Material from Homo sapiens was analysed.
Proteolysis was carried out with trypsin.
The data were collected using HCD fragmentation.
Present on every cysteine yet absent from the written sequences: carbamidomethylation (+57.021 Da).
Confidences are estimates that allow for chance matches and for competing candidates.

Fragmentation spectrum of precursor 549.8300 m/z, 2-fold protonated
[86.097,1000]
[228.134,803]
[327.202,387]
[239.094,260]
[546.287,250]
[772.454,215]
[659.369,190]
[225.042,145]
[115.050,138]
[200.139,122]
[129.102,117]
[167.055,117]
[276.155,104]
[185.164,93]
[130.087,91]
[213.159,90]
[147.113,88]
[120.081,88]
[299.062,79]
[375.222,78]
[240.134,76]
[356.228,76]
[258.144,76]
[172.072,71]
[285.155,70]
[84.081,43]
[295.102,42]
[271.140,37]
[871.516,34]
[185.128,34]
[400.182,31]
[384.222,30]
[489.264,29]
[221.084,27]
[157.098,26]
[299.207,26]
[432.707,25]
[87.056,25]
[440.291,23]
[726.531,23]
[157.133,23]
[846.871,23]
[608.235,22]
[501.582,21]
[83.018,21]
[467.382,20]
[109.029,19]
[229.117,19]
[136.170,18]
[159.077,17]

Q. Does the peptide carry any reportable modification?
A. Yes, this peptide carries carbamylation on the N-terminus.

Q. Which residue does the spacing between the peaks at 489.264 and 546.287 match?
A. Gap 57.023: glycine (G), residue mass 57.021.

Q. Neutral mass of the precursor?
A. 1097.645 Da [(m/z − 1.00728) × 2].

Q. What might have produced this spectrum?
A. [Carbamyl]-ALVLIGNVEK
Certainty: 99%

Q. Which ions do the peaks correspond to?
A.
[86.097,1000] imm L/I
[228.134,803] b2
[327.202,387] b3
[239.094,260] none
[546.287,250] y5
[772.454,215] y7
[659.369,190] y6
[225.042,145] none
[115.050,138] b1
[200.139,122] a2
[129.102,117] y1-H2O
[167.055,117] none
[276.155,104] y2
[185.164,93] int LV-CO
[130.087,91] y1-NH3
[213.159,90] int LV
[147.113,88] y1
[120.081,88] none
[299.062,79] none
[375.222,78] y3
[240.134,76] none
[356.228,76] none
[258.144,76] y2-H2O
[172.072,71] int GN
[285.155,70] int IGN
[84.081,43] imm K-NH3
[295.102,42] none
[271.140,37] int GNV
[871.516,34] y8
[185.128,34] none
[400.182,31] int GNVE
[384.222,30] int IGNV
[489.264,29] y4
[221.084,27] none
[157.098,26] none
[299.207,26] a3
[432.707,25] none
[87.056,25] a1
[440.291,23] b4
[726.531,23] none
[157.133,23] none
[846.871,23] none
[608.235,22] none
[501.582,21] none
[83.018,21] none
[467.382,20] none
[109.029,19] none
[229.117,19] int VE
[136.170,18] none
[159.077,17] none

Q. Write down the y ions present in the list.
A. y1, y2, y3, y4, y5, y6, y7 and y8.